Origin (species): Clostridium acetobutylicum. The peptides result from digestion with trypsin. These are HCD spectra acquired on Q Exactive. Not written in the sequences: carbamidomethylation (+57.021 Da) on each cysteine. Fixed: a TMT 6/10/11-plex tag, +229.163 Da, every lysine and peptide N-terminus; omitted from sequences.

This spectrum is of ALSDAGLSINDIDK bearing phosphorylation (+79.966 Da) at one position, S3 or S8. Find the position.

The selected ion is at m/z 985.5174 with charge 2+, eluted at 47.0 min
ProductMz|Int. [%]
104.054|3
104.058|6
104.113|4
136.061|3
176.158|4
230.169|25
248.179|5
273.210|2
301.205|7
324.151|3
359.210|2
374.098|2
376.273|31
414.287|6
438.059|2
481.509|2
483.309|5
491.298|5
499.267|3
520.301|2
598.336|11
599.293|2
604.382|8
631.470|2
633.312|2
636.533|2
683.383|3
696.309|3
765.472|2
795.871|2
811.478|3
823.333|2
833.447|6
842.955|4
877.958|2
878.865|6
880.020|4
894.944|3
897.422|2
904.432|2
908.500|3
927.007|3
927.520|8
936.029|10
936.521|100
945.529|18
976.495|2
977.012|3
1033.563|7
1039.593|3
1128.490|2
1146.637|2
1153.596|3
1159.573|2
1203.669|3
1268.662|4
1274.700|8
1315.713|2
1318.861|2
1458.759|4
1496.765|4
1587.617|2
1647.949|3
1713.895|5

S3 accounts for b4+ at 696.309, y7+ at 1033.563 and y10+ at 1274.700, which S8 cannot do. ALS(+79.97)DAGLSINDIDK, modified at S3.

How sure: secure
What each peak is: 230.169: cleaved tag, 273.210: a1+, 301.205: b1+, 376.273: y1+, 414.287: b2+, 483.309: b3-H3PO4+, 491.298: y2+, 598.336: b4-H3PO4+, 604.382: y3+, 696.309: b4+, 833.447: y5+, 936.521: parent-H3PO4++, 976.495: parent-H2O++, 1033.563: y7+, 1039.593: b9-H3PO4+, 1146.637: y8+, 1203.669: y9+, 1268.662: b11-H3PO4+, 1274.700: y10+, 1458.759: y12-H3PO4+, 1496.765: b13-H3PO4+